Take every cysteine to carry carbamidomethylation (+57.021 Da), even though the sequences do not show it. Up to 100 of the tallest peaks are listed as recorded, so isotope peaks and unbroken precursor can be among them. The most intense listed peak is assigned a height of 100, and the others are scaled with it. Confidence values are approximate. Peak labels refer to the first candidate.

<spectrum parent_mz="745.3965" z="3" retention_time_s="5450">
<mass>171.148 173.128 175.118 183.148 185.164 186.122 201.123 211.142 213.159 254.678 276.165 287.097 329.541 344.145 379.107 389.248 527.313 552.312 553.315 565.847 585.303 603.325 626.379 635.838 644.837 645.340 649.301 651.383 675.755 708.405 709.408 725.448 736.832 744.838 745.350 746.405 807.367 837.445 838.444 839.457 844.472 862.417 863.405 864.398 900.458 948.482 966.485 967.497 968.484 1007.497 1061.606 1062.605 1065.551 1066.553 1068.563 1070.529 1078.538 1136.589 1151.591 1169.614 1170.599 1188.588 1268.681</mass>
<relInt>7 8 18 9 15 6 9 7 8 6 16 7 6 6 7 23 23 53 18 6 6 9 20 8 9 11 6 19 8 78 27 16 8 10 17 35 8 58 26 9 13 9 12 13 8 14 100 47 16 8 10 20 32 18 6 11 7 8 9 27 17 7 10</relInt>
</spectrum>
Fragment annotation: 175.118 = y(1) | 276.165 = y(2) | 389.248 = y(3) | 552.312 = y(4) | 651.383 = y(5) | 708.405 = y(6) | 837.445 = y(7) | 966.485 = y(8) | 1065.551 = y(9) | 1136.589 = y(10) | 186.122 = b(2) | 527.313 = b(5) | 626.379 = b(6) | 725.448 = b(7) | 1169.614 = b(13) | 585.303 = b(13)(2+) | 1268.681 = b(14) | 948.482 = y(8)-H2O | 1151.591 = b(13)-H2O | 185.164 = int. LV-CO | 213.159 = int. LV | 287.097 = int. GGGD | 553.315 = y(4) 13C | 709.408 = y(6) 13C | 838.444 = y(7) 13C | 1066.553 = y(9) 13C
Candidates, best first:
  GKELVVVGGGDSAVEEGVYLTR 0.99
Theoretical neutral mass: 2233.1590 Da
Bonds covered: 14 of 21
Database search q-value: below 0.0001
Organism: Bacillus atrophaeus
Neutral mass: 2233.168 Da
Order not shown by the fragments: G1-K2, E3-V5, G8-S12

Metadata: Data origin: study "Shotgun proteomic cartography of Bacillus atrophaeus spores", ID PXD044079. Sampled organism(s): Bacillus atrophaeus ATCC 9372. Sample details: strain: ATCC 9372; material: spores; extract: SDS-PAGE single band, trypsin digest. Digestion of the proteins employed trypsin. MS used: Q Exactive HF.